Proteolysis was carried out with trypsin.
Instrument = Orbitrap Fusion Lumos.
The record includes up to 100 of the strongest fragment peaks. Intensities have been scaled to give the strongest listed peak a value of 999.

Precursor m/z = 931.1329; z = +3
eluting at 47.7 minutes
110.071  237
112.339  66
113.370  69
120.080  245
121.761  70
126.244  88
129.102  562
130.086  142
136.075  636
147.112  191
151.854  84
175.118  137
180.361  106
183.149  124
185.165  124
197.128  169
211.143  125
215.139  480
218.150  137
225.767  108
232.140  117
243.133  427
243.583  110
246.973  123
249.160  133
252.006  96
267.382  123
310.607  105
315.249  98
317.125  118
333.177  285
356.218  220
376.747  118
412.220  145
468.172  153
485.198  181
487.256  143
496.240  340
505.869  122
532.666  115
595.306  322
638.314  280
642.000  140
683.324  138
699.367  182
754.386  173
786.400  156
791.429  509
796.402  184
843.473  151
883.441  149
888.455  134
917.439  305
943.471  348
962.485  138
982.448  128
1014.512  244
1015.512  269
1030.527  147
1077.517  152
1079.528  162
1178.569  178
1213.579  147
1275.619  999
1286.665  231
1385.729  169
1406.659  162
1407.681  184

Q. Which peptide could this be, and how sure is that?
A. ELLLMSGVDKAEVMPTDGNPVVYGEK
Confidence: 98%
Alternative assignments: none

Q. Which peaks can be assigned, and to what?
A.
129.10  y1-H2O
130.09  y1-NH3
136.08  immonium Y
147.11  y1
197.13  int(PV)
215.14  a2
243.13  b2
333.18  y3
356.22  b3
485.20  int(PTDGN)
496.24  y4
595.31  y5
638.31  y12++
791.43  y7
843.47  b8
888.46  y8-NH3
962.49  y9
1077.52  y10
1178.57  y11
1275.62  y12
1286.67  b12
1385.73  b13
1406.66  y13

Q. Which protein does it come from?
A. Peptidase M20 (CTI16_11100, A0A0T7APY7), residues 46 to 71; it is shared, with other genes numbering 4.

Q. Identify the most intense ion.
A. At m/z 1275.619: y12, corresponding to the last 12 residues (PTDGNPVVYGEK), charge 1+.

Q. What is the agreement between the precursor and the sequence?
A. Theoretical m/z 931.1346; mass error -1.8 ppm.